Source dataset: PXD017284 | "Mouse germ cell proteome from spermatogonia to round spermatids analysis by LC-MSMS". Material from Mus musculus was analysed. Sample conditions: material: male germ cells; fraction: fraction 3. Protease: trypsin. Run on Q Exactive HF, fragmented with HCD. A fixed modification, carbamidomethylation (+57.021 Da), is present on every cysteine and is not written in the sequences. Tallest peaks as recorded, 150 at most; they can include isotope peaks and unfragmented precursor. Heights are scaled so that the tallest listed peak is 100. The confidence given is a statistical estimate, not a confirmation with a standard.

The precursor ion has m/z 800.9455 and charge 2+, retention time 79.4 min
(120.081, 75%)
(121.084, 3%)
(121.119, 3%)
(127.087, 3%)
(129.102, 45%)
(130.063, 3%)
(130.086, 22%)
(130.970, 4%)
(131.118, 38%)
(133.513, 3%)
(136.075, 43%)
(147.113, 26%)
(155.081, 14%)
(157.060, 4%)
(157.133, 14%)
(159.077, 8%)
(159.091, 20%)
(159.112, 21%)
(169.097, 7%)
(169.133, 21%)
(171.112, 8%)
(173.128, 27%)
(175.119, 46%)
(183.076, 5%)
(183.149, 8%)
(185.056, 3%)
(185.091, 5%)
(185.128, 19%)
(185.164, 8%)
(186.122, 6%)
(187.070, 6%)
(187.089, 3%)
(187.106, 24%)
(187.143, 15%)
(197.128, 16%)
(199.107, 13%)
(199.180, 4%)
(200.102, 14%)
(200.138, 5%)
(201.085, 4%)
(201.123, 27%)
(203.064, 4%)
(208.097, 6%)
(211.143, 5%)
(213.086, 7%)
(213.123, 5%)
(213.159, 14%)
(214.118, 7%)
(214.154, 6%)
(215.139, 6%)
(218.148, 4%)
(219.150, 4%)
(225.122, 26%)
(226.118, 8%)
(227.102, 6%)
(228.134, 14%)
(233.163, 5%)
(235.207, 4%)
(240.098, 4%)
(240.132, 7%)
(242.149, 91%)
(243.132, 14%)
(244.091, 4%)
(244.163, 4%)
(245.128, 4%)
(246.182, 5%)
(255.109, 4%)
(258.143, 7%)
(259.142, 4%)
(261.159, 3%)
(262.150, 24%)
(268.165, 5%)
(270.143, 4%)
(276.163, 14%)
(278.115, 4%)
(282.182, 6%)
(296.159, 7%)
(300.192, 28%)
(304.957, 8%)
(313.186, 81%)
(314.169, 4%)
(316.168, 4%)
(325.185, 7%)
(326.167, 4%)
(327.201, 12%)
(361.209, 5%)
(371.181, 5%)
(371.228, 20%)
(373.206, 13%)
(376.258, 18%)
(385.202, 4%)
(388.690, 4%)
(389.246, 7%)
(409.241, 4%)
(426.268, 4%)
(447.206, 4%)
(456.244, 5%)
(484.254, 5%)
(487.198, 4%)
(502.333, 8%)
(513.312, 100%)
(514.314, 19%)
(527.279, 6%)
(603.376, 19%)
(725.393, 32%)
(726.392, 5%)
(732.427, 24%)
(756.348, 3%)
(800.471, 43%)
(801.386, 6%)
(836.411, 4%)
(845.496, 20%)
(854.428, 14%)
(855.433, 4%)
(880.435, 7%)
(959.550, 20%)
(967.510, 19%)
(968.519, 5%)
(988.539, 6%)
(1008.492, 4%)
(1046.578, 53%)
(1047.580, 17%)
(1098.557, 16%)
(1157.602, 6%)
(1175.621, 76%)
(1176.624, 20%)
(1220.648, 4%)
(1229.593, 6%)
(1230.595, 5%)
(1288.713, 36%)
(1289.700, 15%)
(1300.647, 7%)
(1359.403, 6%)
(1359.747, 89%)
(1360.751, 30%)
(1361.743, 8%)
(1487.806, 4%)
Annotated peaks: 175.119 = y1 +R | 276.163 = y2 +T | 389.246 = y3 +L | 502.333 = y4 +L | 603.376 = y5 +T | 732.427 = y6 +E | 845.496 = y7 +L | 959.550 = y8 +N | 1046.578 = y9 +S | 1175.621 = y10 +E | 1288.713 = y11 +L | 1359.747 = y12 +A | 1487.806 = y13 +Q | 242.149 = b2 +IQ | 313.186 = b3 +A | 426.268 = b4 +L | 259.142 = y2-NH3 | 1157.602 = y10-H2O | 225.122 = b2-NH3 | 296.159 = b3-NH3 | 409.241 = b4-NH3 | 214.154 = a2 | 314.169 = int ALE | 1047.580 = y9+i | 1176.624 = y10+i | 1360.751 = y12+i
Possible sequences:
  IQALESNLETLLTR [almost certain]
PTMs: none
Monoisotopic mass: 1599.8832 Da
Bond coverage: 13 of 13
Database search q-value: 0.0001
Protein match: TBC1 domain family member 4 (Tbc1d4, Q8BYJ6)
Location: 1236-1249
Organism: Mus musculus
Measured neutral mass: 1599.876 Da